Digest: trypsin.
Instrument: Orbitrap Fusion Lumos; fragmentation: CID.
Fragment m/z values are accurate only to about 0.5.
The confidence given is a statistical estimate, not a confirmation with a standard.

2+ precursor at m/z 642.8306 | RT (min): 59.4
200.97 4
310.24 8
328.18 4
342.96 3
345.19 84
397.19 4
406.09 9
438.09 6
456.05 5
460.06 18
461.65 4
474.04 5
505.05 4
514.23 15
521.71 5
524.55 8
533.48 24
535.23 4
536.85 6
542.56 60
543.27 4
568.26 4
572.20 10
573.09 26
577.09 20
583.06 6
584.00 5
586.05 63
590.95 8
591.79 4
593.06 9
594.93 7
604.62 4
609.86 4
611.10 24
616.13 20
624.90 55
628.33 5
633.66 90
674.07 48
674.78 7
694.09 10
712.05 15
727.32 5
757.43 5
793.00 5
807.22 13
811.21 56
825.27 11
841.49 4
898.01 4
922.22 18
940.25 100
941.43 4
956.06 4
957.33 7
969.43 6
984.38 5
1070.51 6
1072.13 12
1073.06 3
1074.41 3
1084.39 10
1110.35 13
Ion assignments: 460.06 = y(4) | 573.09 = y(5) | 674.07 = y(6) | 811.21 = y(7) | 406.09 = y(7) 2+ | 514.23 = y(9) 2+ | 1084.39 = y(10) | 542.56 = y(10) 2+ | 586.05 = y(11) 2+ | 200.97 = b(2) | 474.04 = b(5) | 611.10 = b(6) | 712.05 = b(7) | 825.27 = b(8) | 1110.35 = b(11) | 577.09 = y(11)-H2O 2+ | 456.05 = b(5)-H2O | 593.06 = b(6)-H2O | 694.09 = b(7)-H2O | 807.22 = b(8)-H2O | 583.06 = a(6) | 345.19 = y(3) or b(4) | 922.22 = b(9)-H2O or y(8)-H2O | 940.25 = y(8) or b(9) | 633.66 = prec-H2O 2+
Top hit: LSGSEHTIDGIR (firm)
Chemical formula: C53H89N17O20 | Error: -0.3 ppm | Backbone bonds with an ion: 8 of 11 | Observed mass: 1283.647 Da | Cleavage: one end was not made by the enzyme | Order not fixed by the main ion series: S4-E5, D9-I11